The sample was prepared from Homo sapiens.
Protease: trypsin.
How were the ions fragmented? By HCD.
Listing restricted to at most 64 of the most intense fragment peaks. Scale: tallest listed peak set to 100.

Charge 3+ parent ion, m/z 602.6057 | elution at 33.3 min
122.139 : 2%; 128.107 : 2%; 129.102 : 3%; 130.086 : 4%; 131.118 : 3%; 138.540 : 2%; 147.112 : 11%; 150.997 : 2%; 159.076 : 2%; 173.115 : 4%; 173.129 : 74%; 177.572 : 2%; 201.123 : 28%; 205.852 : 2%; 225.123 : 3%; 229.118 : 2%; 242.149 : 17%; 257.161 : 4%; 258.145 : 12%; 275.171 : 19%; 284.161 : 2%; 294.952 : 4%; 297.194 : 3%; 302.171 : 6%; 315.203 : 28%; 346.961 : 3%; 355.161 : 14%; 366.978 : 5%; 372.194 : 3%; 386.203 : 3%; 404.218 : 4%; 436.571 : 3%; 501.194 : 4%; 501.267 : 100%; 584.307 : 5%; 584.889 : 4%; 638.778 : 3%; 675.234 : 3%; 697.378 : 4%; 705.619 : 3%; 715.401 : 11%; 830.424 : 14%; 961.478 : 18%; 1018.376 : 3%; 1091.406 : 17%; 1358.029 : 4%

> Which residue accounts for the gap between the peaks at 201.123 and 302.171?
Subtraction gives 101.048, which matches the residue mass of threonine (T) (101.048).

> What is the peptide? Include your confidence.
- SITSNNDDEDLTPEQK: firm

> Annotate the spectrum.
y1-H2O	129.10
y1-NH3	130.09
y1	147.11
a2	173.13
b2	201.12
int DL	229.12
y2-H2O	257.16
y2-NH3	258.15
y2	275.17
b3-H2O	284.16
b3	302.17
int PEQ	355.16
y3-H2O	386.20
y3	404.22
y4	501.27
y5-H2O	584.31
y6	715.40
y7	830.42
b10	1091.41

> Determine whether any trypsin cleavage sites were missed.
The peptide contains none.